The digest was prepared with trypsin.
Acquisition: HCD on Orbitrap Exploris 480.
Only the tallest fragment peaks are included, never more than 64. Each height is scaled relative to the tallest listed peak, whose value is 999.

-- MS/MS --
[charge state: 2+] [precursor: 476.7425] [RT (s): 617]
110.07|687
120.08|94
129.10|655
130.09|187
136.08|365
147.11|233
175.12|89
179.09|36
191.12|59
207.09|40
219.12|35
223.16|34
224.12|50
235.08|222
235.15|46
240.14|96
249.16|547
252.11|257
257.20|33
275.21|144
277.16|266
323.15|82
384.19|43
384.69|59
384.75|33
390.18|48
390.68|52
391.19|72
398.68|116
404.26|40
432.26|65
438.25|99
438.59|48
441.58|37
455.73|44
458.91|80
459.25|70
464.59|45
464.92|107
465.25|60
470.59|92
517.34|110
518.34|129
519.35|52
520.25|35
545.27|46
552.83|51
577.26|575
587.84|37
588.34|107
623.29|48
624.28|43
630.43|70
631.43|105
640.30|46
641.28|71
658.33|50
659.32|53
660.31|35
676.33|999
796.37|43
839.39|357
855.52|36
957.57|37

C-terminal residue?
The residue is arginine (R).

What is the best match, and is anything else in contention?
IYVGESER 99%

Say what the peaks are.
[(136.08, "imm(Y)"), (175.12, "y1"), (249.16, "a2"), (252.11, "y4-NH3++"), (277.16, "b2"), (391.19, "y3"), (520.25, "y4"), (577.26, "y5"), (658.33, "y6-H2O"), (676.33, "y6"), (839.39, "y7")]

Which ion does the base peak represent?
What appears at m/z 676.33 is y6, namely the last 6 residues (VGESER), charge 1+.

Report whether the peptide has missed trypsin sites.
No missed cleavages.

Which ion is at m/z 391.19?
The signal at m/z 391.19 corresponds to y3, namely the last 3 residues (SER), charge 1+.